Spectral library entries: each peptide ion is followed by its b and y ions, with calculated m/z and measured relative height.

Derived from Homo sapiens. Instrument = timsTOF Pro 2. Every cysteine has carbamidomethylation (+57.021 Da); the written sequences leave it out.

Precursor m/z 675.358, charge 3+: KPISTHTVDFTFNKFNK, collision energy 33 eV
mz:383.22 int:100 "b7²⁺"
mz:426.27 int:33 "b4"
mz:523.28 int:77 "y8²⁺"
mz:650.36 int:16 "y5"
mz:664.38 int:14 "b6"
mz:797.43 int:14 "y6"
mz:898.48 int:35 "y7"
mz:1045.55 int:16 "y8"
mz:1374.71 int:17 "b12"

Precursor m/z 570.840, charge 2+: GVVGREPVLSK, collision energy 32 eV
mz:234.14 int:41 "y2"
mz:347.23 int:90 "y3"
mz:469.29 int:85 "b5"
mz:543.35 int:44 "y5"
mz:598.33 int:32 "b6"
mz:794.45 int:87 "b8"
mz:828.49 int:16 "y7"
mz:885.52 int:16 "y8"
mz:907.54 int:100 "b9"
mz:984.58 int:19 "y9"
mz:994.57 int:41 "b10"

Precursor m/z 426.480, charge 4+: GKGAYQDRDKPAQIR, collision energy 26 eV
mz:288.20 int:23 "y2"
mz:416.26 int:24 "y3"
mz:492.29 int:24 "y8²⁺"
mz:549.80 int:32 "y9²⁺"
mz:584.35 int:56 "y5"
mz:605.30 int:100 "b6"
mz:613.83 int:46 "y10²⁺"
mz:644.33 int:11 "b12²⁺"
mz:695.37 int:36 "y11²⁺"